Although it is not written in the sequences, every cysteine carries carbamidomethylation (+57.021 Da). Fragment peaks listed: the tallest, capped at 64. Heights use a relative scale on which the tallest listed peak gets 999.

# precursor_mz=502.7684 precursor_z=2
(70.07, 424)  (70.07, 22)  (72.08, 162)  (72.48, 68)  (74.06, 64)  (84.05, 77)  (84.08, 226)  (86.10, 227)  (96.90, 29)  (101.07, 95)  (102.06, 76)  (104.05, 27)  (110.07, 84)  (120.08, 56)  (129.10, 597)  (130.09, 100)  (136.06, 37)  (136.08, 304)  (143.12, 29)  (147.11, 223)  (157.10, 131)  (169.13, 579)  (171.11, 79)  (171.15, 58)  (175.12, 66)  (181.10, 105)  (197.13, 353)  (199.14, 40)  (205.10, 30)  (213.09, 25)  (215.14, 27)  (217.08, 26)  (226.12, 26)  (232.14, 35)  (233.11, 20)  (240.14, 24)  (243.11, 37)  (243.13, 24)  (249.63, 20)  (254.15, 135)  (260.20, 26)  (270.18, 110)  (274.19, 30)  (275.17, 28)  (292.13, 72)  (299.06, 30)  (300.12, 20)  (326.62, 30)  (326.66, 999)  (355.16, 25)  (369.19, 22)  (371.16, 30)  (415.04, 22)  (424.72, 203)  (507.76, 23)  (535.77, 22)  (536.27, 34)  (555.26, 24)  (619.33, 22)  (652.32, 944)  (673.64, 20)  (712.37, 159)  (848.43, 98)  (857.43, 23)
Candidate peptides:
  GVPVPGHEGR: near certain, 98%
Precursor mass error: +2.3 ppm | Matched intensity: 63% | Bond coverage: 6 of 9 | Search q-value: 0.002 | Protein match: Long-chain fatty acid transport protein 2 (Slc27a2, O35488) | Protein positions: 514-523 | Taxon: Mus musculus | Cleavage: one end was not made by the enzyme
Fragment assignments: immonium P (70.07); immonium V (72.08); immonium E-H2O (84.05); immonium E (102.06); immonium H (110.07); a2 (129.10); b2 (157.10); VP-CO internal (169.13); y1 (175.12); VP internal (197.13); y2 (232.14); b3 (254.15); y6++ (326.66); y8++ (424.72); y5 (555.26); y6 (652.32)

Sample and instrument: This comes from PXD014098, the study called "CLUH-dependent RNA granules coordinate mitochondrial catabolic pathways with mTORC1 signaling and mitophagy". The specimen is from Mus musculus. Experimental condition: material: primary hepatocytes; genotype: liver-specific Cluh knockout. Proteins were subjected to digestion with trypsin. Spectra were acquired by HCD fragmentation; the instrument was Q Exactive.